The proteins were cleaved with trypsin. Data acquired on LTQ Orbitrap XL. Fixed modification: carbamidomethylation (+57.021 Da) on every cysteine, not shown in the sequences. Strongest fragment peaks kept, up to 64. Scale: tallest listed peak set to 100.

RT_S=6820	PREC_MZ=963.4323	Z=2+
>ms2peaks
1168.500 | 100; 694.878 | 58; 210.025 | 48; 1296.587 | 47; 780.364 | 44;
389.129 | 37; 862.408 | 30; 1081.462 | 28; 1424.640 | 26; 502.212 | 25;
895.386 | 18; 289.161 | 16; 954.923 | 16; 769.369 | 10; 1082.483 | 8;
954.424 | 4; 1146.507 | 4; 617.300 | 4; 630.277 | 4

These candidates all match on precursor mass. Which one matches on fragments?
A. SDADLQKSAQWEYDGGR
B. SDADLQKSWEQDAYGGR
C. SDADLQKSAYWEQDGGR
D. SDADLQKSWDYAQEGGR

Answer: D
A count of matched b and y ions gives 10 for A, 11 for B, 10 for C and 14 for D.

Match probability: 99%
Fragment ions:
| m/z | ion |
|---|---|
| 289.161 | y3 |
| 617.300 | y6 |
| 780.364 | y7 |
| 895.386 | y8 |
| 1081.462 | y9 |
| 1168.500 | y10 |
| 1296.587 | y11 |
| 1424.640 | y12 |
| 769.369 | y13^2 |
| 862.408 | y15^2 |
| 389.129 | b4 |
| 502.212 | b5 |
| 630.277 | b6 |
| 1146.507 | b10 |
| 954.424 | precursor-H2O^2 |
| 954.923 | precursor-NH3^2 |